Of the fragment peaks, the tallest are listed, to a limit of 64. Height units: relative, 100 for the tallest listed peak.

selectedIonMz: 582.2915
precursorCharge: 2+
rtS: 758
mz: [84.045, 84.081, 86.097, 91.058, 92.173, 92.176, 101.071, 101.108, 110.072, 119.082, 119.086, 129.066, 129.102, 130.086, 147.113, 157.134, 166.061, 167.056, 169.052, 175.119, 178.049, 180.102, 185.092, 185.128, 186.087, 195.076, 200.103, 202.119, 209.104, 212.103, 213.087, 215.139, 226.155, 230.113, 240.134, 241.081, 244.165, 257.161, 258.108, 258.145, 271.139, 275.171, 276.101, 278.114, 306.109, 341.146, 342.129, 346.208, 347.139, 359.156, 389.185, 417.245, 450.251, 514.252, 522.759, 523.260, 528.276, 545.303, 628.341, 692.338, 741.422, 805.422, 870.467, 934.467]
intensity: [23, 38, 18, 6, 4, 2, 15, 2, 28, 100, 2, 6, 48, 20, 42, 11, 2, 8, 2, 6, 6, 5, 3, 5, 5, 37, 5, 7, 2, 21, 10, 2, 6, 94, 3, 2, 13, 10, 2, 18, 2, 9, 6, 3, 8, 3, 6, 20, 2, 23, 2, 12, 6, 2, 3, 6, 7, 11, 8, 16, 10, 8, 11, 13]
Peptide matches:
- TQELM[Oxidation]QAAQK: 0.99
Mods: oxidation on M5
Formula: C47H82N14O18S
Theoretical neutral mass: 1162.5652 Da
Precursor error: +2.8 ppm
Backbone bonds with an ion: 8 of 9
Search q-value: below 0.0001
Source protein: Chaperone protein DnaK (dnaK, B6EKA1)
Taxon: Aliivibrio salmonicida
Residues the ladder does not order: T1-Q2
Ion assignments:
| m/z | ion |
|---|---|
| 147.113 | y1 |
| 275.171 | y2 |
| 346.208 | y3 |
| 417.245 | y4 |
| 545.303 | y5 |
| 692.338 | y6 |
| 805.422 | y7 |
| 934.467 | y8 |
| 230.113 | b2 |
| 359.156 | b3 |
| 129.102 | y1-18 |
| 130.086 | y1-17 |
| 257.161 | y2-18 |
| 258.145 | y2-17 |
| 528.276 | y5-17 |
| 628.341 | y6-64 |
| 741.422 | y7-64 |
| 870.467 | y8-64 |
| 522.759 | y9-18^2+ |
| 212.103 | b2-18 |
| 213.087 | b2-17 |
| 341.146 | b3-18 |
| 342.129 | b3-17 |
| 202.119 | a2 |
| 200.103 | internal QA |
| 258.108 | internal QE |
| 271.139 | internal QAA |
| 276.101 | internal M[Oxidation]Q |
| 347.139 | internal M[Oxidation]QA |
| 389.185 | internal LM[Oxidation]Q |
| 84.045 | Imm-E-18 |
| 84.081 | Imm-K-17 |
| 86.097 | Imm-L/I |
| 101.071 | Imm-Q |
| 101.108 | Imm-K |

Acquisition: Sample species: Aliivibrio salmonicida LFI1238. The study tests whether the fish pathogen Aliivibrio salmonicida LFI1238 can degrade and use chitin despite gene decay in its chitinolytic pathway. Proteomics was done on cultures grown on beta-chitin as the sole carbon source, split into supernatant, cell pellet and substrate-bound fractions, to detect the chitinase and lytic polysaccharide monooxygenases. Experimental condition: strain: LFI1238; medium: minimal medium with 1% beta-chitin as sole carbon source; time: mid-exponential phase. The protease used was trypsin. The spectra come from Q Exactive, and fragmentation was by HCD.